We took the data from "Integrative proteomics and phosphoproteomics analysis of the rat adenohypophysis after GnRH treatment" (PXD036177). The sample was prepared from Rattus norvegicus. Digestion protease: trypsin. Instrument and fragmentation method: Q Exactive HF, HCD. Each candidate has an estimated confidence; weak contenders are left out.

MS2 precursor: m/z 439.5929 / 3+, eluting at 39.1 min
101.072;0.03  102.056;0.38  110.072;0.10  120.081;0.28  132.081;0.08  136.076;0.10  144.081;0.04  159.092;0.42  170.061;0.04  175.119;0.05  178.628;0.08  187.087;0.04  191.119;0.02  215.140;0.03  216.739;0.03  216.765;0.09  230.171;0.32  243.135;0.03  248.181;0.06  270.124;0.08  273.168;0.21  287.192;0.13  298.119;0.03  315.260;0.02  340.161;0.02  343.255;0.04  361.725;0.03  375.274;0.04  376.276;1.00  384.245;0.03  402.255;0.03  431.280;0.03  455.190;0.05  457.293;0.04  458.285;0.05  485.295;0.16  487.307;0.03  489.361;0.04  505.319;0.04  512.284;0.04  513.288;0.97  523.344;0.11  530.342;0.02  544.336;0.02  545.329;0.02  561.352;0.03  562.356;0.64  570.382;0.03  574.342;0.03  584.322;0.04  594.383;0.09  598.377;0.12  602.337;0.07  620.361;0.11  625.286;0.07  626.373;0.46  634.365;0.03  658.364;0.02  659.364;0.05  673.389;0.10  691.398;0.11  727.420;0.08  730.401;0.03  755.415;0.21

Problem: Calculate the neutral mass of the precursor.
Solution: 1315.757 Da, which is the difference m/z − 1.00728 multiplied by 3.

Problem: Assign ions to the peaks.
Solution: y1 376.276, y2 562.356, y3 691.398, b1 287.192, b2 384.245, b3 513.288, b4 626.373, b5 755.415, y2-NH3 545.329, y2-NH3++ 273.168, y3-H2O 673.389, a3 485.295, a4 598.377, a5 727.420, internal EL-CO 215.140, internal EL 243.135, imm. E 102.056, imm. W 159.092, tag ion 230.171

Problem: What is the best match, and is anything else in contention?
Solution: (tmt)-GPELEWK(tmt)
Assignment confidence: 0.99

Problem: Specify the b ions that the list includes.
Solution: b1, b2, b3, b4 and b5.

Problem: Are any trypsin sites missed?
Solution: None were missed.

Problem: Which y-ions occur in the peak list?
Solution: y1, y2 and y3.

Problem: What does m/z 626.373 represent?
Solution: The identity of the m/z 626.373 peak is b4: the first 4 residues (GPEL), charge 1+.